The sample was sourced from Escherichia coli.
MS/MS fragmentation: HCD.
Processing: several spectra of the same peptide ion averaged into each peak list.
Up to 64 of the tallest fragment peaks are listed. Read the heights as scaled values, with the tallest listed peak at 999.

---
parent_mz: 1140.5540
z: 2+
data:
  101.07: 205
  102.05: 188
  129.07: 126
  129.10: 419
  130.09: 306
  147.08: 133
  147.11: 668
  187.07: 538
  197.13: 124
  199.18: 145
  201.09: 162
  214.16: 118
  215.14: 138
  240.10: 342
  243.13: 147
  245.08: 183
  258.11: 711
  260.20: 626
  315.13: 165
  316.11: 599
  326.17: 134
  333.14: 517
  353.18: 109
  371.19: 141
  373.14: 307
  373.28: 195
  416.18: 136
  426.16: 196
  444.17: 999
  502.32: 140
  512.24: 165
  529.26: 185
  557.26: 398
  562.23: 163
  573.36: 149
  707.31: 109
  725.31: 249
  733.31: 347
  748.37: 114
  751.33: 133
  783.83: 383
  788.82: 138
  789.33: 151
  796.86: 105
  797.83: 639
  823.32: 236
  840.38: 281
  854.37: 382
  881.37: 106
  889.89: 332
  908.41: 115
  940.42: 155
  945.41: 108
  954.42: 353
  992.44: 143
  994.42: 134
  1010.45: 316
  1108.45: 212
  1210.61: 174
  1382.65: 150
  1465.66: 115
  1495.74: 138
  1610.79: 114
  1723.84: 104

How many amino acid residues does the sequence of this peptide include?
A total of 21 residues.

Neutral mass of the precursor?
By the relation M = (m/z − 1.00728) × 2, M is 2279.093 Da.

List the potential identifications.
1) ADEQILDIGDASAQELAEILK plus a potassium ion in place of a proton (+37.956 Da), site not determined, 99%

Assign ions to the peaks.
101.07 imm(Q), 102.05 imm(E), 129.10 y1-18, 130.09 y1-17, 147.11 y1, 187.07 b2, 260.20 y2, 316.11 b3, 353.18 internal EQI-18, 371.19 internal EQI, 373.14 internal DEQ, 373.28 y3, 416.18 a4, 426.16 b4-18, 444.17 b4, 502.32 y4, 529.26 a5, 557.26 b5, 573.36 y5, 748.37 y14^2, 1210.61 y11, 1382.65 y13, 1495.74 y14, 1723.84 y16

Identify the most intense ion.
m/z 444.17, ion b4, the first 4 residues (ADEQ), charge 1+.